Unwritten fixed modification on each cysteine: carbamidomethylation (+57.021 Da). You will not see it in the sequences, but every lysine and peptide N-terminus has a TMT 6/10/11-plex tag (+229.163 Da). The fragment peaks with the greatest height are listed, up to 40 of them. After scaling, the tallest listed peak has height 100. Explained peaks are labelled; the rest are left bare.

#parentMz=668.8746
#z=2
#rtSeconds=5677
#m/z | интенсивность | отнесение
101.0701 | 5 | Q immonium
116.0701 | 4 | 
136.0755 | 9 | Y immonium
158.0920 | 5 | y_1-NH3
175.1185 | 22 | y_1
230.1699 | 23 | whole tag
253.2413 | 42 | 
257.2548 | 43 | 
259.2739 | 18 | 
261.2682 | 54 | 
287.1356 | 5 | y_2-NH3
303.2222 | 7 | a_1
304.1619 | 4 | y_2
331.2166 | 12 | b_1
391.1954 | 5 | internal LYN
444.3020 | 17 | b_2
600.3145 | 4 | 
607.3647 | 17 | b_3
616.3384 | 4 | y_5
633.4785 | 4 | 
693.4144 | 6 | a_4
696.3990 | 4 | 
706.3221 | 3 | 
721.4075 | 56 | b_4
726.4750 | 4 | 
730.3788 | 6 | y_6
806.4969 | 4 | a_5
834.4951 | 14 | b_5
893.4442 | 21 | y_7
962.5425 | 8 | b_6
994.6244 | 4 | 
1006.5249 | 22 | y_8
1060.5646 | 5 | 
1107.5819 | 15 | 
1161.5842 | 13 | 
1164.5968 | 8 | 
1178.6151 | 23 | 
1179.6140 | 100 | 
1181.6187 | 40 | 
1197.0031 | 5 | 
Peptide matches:
#1 TLYNLQAER, probability 99%
Intensity explained: 41%
Backbone bonds with an ion: 8 of 8
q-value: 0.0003
Residues whose order the peaks leave open: none

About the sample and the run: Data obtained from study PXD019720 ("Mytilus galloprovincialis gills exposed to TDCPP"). This sample is of Mytilus galloprovincialis origin. The digesting enzyme was trypsin. The spectra were recorded on LTQ Orbitrap Elite.